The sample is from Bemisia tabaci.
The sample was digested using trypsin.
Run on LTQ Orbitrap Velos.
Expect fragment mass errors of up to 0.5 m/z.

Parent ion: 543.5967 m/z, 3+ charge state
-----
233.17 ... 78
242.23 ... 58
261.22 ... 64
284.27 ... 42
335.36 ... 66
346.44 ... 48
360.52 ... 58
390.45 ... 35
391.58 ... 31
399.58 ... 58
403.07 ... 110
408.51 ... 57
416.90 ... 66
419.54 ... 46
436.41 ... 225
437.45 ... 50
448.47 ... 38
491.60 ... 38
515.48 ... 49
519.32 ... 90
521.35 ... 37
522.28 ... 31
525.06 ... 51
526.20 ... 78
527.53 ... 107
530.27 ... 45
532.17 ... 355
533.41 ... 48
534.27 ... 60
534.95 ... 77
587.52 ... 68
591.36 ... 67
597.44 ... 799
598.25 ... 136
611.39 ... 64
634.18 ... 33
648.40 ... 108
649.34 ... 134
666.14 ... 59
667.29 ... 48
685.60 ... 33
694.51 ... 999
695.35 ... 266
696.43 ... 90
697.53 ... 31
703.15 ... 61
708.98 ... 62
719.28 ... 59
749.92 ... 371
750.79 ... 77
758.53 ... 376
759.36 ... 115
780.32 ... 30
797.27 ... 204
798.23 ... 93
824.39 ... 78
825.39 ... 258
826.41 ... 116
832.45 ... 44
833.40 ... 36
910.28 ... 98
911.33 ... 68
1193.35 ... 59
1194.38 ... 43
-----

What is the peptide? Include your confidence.
LQGHPWLC[+45.9877]EAIGMK
Estimated confidence: near certain, 99%
Not ruled out: -

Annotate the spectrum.
b2 242.23 | y3 335.36 | b7++ 416.90 | b4 436.41 | b4 iso1 437.45 | y4 448.47 | y5 519.32 | b10++ 591.36 | y10++ 597.44 | y6 648.40 | y12++ 694.51 | b6 719.28 | y13++ 758.53 | y7 797.27 | y7 iso1 798.23 | b7 832.45 | y8 910.28 | y8 iso1 911.33

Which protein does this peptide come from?
peptide-methionine (S)-S-oxide reductase (BEMITA_LOCUS7584, A0A9P0AB00), residues 167 to 180.

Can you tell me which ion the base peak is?
The ion at m/z 694.51 is y12++, corresponding to the last 12 residues (GHPWLCEAIGMK), charge 2+.